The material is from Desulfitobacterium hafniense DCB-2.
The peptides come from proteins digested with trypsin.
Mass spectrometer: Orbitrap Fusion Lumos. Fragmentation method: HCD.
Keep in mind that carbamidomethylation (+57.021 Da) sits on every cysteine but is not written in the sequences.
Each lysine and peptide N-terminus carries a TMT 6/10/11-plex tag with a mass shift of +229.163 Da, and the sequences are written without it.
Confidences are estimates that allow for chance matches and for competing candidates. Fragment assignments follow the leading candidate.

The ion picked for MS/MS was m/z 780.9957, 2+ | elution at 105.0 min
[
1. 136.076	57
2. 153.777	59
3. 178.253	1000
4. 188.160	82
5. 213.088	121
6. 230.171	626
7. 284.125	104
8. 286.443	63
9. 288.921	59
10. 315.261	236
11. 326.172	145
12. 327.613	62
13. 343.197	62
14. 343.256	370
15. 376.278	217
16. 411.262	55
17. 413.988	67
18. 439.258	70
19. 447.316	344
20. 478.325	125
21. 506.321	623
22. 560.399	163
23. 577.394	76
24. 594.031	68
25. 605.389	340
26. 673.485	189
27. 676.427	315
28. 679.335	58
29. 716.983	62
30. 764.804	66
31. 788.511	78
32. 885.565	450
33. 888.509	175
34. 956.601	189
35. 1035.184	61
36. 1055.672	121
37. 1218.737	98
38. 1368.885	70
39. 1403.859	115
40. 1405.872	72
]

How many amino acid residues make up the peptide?
It has 10 residues.

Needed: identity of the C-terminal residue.
Lysine (K).

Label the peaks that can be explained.
- y1 +K, 376.28
- y2 +A, 447.32
- y3 +I, 560.40
- y4 +L, 673.49
- y5 +D, 788.51
- y6 +P, 885.57
- y7 +A, 956.60
- y8 +V, 1055.67
- y9 +Y, 1218.74
- b1 +L, 343.26
- b2 +Y, 506.32
- b3 +V, 605.39
- b4 +A, 676.43
- b6 +PD, 888.51
- a1, 315.26
- a2, 478.33
- a3, 577.39
- int(PD), 213.09
- int(APD), 284.13
- int(PDL), 326.17
- int(PDLI), 439.26
- Y immonium, 136.08
- tag ion, 230.17

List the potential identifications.
* LYVAPDLIAK: 99%

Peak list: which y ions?
y1, y2, y3, y4, y5, y6, y7, y8 and y9.